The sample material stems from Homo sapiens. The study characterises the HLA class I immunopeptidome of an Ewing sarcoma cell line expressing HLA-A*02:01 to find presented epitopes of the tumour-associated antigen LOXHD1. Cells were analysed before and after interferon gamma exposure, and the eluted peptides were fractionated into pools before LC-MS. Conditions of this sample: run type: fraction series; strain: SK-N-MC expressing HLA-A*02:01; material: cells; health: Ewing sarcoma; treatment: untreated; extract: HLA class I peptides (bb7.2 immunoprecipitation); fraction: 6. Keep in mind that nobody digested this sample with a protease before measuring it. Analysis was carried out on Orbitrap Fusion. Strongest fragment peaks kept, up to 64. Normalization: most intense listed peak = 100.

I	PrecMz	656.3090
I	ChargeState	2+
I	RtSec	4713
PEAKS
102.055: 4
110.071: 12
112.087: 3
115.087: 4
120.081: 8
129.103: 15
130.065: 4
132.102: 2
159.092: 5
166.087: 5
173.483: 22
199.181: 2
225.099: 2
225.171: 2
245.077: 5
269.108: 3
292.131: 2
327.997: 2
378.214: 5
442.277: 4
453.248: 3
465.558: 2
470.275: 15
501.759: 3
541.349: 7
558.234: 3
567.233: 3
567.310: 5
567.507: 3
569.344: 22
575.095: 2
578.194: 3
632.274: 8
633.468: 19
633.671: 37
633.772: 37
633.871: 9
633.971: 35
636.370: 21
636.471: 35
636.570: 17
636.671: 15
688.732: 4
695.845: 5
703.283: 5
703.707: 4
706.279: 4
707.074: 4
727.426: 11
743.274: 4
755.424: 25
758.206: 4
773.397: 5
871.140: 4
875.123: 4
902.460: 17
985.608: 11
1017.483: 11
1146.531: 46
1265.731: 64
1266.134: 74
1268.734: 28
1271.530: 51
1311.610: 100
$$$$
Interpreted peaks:
- y1, 166.087
- y5, 743.274
- b4, 470.275
- b5, 569.344
- b6, 755.424
- b6^2+, 378.214
- b7, 902.460
- b8, 1017.483
- b9, 1146.531
- b4-NH3, 453.248
- a4, 442.277
- a5, 541.349
- a6, 727.426
- precursor, 1311.610
- immonium E, 102.055
- immonium R-NH3, 112.087
- immonium F, 120.081
- immonium W, 159.092
Best hit: RLAEVWM[+15.9949]DEF
ID confidence: almost certain
Alternatives: -
Modifications: oxidation on M7 | Theoretical neutral mass: 1310.5965 Da | Precursor error: +5.3 ppm | Intensity explained: 33% | Bond coverage: 6 of 9 | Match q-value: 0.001